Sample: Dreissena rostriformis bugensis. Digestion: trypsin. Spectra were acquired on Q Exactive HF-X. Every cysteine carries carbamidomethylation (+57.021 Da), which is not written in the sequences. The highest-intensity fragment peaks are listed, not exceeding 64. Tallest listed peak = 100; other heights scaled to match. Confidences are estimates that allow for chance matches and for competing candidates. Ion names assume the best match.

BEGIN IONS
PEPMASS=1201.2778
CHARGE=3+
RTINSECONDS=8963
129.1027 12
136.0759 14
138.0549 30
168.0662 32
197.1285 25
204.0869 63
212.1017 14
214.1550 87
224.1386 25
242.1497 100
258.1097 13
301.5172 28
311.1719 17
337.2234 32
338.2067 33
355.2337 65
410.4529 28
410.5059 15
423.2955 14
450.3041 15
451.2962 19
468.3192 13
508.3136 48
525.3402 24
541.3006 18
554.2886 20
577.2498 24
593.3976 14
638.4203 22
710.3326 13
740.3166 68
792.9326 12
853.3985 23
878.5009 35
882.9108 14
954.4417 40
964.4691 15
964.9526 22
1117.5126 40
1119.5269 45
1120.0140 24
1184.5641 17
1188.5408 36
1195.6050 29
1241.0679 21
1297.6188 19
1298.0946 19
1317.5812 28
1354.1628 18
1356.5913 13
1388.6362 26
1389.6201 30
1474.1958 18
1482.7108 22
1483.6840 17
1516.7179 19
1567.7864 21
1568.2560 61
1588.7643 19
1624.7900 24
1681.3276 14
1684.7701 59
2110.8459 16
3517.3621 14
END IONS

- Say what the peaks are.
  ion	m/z
y4+	577.2498
y5+ +Y	740.3166
y6+ +I	853.3985
y7+ +T	954.4417
y8+ +Y	1117.5126
y9+ +A	1188.5408
y10+ +E	1317.5812
y11+ +A	1388.6362
y14+ +PAQ	1684.7701
y16++ +KD	964.4691
y19++ +PNV	1119.5269
y21++ +NE	1241.0679
y22++ +L	1297.6188
y23++ +L	1354.1628
y25++ +QE	1482.7108
y27++ +GI	1567.7864
b2+ +QI	242.1497
b3+ +L	355.2337
b4+ +L	468.3192
b5+ +G	525.3402
b6+ +I	638.4203
y25-NH3++	1474.1958
b2-H2O+	224.1386
b3-H2O+	337.2234
b3-NH3+	338.2067
b4-H2O+	450.3041
b4-NH3+	451.2962
b5-NH3+	508.3136
b8-NH3+	878.5009
a2+	214.1550
precursor-NH3+++	1195.6050
internal PN	212.1017
internal QE	258.1097
internal PNV	311.1719
imm(Y)	136.0759

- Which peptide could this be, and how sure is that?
  - QILLGIQELLNEPNVKDPAQAEAYTIYCQNR	99%

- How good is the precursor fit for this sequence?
  A theoretical m/z of 1201.2822 puts the error at -3.6 ppm.